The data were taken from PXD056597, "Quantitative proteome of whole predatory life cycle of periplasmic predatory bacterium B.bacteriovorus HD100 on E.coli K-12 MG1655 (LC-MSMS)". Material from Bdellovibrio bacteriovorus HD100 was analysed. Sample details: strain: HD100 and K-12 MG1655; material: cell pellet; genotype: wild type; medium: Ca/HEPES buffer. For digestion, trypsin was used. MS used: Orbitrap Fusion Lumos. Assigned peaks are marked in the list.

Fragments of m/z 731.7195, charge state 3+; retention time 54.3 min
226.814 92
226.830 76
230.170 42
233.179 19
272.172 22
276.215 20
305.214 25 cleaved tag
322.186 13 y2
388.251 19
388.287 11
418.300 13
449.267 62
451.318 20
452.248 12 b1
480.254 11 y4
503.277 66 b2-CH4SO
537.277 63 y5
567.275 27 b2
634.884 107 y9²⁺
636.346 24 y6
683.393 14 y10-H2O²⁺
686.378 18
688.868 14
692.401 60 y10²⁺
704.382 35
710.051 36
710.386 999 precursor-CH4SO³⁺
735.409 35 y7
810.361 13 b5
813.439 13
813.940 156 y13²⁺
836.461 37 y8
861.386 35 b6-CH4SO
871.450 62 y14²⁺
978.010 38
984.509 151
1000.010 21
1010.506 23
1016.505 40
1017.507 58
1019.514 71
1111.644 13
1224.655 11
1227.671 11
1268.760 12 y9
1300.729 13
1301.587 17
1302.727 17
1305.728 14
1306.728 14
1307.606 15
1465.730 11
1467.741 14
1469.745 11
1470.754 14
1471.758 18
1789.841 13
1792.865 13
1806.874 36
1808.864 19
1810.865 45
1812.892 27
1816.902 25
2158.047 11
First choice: [TMTpro]-M[Oxidation]DGADDK[TMTpro]TVVGASFR, probability 0.99
Chemical formula: C81[13C]14H155N21[15N]4O31S
Calculated monoisotopic mass: 2192.1393 Da
Error: -1.2 ppm
Share of listed intensity explained: 58%
Cleavages seen: 10 of 14
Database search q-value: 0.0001
Precursor neutral mass: 2192.137 Da